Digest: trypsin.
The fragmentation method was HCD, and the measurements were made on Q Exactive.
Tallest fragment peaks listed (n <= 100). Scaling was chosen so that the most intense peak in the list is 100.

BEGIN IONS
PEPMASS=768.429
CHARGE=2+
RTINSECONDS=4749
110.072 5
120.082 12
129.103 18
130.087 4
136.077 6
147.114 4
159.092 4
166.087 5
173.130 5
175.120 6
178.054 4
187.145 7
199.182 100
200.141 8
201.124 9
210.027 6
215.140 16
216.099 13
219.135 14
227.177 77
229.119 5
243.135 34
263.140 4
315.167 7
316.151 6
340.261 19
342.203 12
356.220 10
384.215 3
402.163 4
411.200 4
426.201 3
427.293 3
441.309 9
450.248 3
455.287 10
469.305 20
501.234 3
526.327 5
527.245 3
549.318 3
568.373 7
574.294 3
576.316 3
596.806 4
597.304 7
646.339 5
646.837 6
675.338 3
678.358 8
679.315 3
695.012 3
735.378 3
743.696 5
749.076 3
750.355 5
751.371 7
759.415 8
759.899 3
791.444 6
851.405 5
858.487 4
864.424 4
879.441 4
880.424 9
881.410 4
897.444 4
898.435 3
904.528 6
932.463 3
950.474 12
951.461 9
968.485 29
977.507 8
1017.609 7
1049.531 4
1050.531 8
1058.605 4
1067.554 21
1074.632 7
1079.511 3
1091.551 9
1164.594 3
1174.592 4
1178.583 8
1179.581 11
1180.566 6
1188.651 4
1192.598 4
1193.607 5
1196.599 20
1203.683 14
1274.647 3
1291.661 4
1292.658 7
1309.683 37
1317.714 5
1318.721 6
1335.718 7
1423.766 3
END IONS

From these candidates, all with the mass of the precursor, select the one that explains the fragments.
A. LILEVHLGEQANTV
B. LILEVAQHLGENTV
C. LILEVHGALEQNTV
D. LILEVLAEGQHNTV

It is B, LILEVAQHLGENTV. Tally of matched b and y ions: 11 for A, 15 for B, 11 for C and 11 for D.

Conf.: 0.99
Ions assigned:
199.182,a(2)
227.177,b(2)
1309.683,y(12)
243.135,LE internal
968.485,y(9)
1067.554,y(10)
469.305,b(4)
1196.599,y(11)
340.261,b(3)
215.140,LE-CO internal
219.135,y(2)
1203.683,b(11)
216.099,NT internal
342.203,LEV internal
950.474,y(9)-H2O
1179.581,y(11)-NH3
356.220,ILE internal
455.287,ILEV internal
951.461,y(9)-NH3
201.124,y(2)-H2O
441.309,a(4)
880.424,y(8)-NH3
1178.583,y(11)-H2O
1050.531,y(10)-NH3
759.415,parent-H2O²⁺
1074.632,b(10)
1292.658,y(12)-NH3
568.373,b(5)
751.371,y(7)-H2O
315.167,y(3)-H2O
1017.609,b(9)
646.837,y(12)-NH3²⁺
904.528,b(8)
316.151,y(3)-NH3
1318.721,b(12) M+1
229.119,EV internal
1317.714,b(12)
646.339,y(12)-H2O²⁺
110.072,imm H
897.444,y(8)
402.163,GENT internal
1291.661,y(12)-H2O
1049.531,y(10)-H2O
879.441,y(8)-H2O
450.248,AQHL internal
501.234,y(5)-H2O